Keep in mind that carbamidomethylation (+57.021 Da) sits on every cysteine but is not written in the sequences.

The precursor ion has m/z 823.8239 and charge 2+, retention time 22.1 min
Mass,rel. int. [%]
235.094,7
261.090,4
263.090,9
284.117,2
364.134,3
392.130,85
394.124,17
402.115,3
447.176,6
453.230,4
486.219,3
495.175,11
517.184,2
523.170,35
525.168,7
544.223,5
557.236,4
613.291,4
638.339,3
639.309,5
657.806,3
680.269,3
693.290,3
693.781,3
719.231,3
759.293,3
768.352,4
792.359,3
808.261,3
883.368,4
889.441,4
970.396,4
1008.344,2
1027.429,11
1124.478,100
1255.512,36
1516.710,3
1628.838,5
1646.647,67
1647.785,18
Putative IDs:
  MMEMPGSDEWFMR [99%]
Chemical formula: C70H103N17O21S4 | Monoisotopic mass: 1645.6397 Da | Share of listed intensity explained: 78% | Protein match: tRNA-specific adenosine deaminase (tadA, B2UR34) | Protein positions: 6-18 | Neutral mass: 1645.633 Da
Fragment matches: 235.094 is a2+ | 261.090 is internal-ME | 263.090 is b2+ | 364.134 is a3+ | 392.130 is b3+ | 453.230 is y3+ | 495.175 is a4+ | 523.170 is b4+ | 639.309 is y4+ | 768.352 is y5+ | 883.368 is y6+ | 970.396 is y7+ | 1008.344 is b9+ | 1027.429 is y8+ | 1124.478 is y9+ | 1255.512 is y10+ | 1646.647 is p+

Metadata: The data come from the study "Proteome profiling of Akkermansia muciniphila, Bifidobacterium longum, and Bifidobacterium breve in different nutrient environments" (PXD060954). Organism of origin: Akkermansia muciniphila ATCC BAA-835. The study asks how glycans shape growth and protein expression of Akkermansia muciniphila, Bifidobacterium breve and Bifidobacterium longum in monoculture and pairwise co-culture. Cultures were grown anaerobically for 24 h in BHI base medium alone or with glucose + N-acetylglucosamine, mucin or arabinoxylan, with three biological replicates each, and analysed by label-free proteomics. Conditions of this sample: strain: ATCC BAA-835; treatment: monoculture; medium: BHI base medium; material: cell pellet; time: 24 h. Digestion protease: trypsin. Recorded on timsTOF Pro.